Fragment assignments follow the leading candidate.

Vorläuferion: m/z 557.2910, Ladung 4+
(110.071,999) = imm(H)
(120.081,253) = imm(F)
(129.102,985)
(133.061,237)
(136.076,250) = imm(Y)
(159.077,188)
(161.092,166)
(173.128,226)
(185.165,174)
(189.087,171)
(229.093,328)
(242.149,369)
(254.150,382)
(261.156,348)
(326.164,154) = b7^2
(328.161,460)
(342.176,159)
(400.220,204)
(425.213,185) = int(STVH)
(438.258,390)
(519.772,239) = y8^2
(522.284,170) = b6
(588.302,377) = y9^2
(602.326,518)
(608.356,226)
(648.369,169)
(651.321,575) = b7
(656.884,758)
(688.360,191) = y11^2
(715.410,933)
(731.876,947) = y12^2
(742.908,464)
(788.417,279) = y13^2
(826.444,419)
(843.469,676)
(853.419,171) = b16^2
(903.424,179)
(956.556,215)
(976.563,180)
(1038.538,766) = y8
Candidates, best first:
1) KHGAGAEISTVHPEQYAKRF, 0.90
Modifications: none; Formula: C99H152N30O29; Monoisotopic mass: 2225.1341 Da; Precursor error: +0.3 ppm; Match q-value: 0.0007; Protein: Phosphatidylinositol 5-phosphate 4-kinase type-2 gamma (PIP4K2C, Q8TBX8); Protein positions: 393-412; Species: Homo sapiens; Order not fixed by the main ion series: K1-A6, T10-V11, P13-Y16, A17-F20

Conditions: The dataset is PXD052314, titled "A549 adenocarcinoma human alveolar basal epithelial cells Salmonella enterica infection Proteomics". The study covers Escherichia coli and Homo sapiens. Digestion protocol: none (no protease). Spectra from Orbitrap Exploris 480, fragmentation method HCD.